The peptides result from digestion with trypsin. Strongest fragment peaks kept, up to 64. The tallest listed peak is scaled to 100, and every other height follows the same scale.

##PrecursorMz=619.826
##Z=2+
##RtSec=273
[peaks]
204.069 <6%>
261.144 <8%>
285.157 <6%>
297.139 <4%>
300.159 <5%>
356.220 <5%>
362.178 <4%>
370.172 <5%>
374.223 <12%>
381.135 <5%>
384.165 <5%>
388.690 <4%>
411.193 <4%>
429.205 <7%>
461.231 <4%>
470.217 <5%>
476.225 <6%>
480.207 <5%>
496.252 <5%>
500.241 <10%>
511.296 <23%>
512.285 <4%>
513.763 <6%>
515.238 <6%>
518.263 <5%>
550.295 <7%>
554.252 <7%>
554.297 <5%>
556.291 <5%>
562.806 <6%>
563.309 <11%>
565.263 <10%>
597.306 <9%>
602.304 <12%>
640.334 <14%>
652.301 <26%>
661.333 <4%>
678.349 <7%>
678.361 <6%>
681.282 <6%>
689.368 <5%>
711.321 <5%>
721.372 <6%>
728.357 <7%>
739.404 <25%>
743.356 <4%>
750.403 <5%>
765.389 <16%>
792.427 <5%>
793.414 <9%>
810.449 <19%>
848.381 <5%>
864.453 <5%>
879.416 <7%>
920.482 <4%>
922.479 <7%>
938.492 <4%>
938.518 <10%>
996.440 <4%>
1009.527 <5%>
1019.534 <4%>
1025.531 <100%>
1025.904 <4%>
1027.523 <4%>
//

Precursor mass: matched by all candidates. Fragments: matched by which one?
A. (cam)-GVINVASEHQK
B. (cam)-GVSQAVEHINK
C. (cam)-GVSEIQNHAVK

It is B, (cam)-GVSQAVEHINK. Matched ions (b and y): 2 for A, 10 for B and 3 for C.

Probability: 90%
Labelled peaks:
* 411.19 = b4-H2O
* 429.21 = b4
* 461.23 = y8-NH3++
* 500.24 = b5
* 511.30 = y4
* 554.30 = y10-NH3++
* 562.81 = y10++
* 640.33 = y5
* 711.32 = b7-NH3
* 728.36 = b7
* 739.40 = y6
* 792.43 = y7-H2O
* 793.41 = y7-NH3
* 810.45 = y7
* 848.38 = b8-NH3
* 920.48 = y8-H2O
* 938.52 = y8
* 1025.53 = y9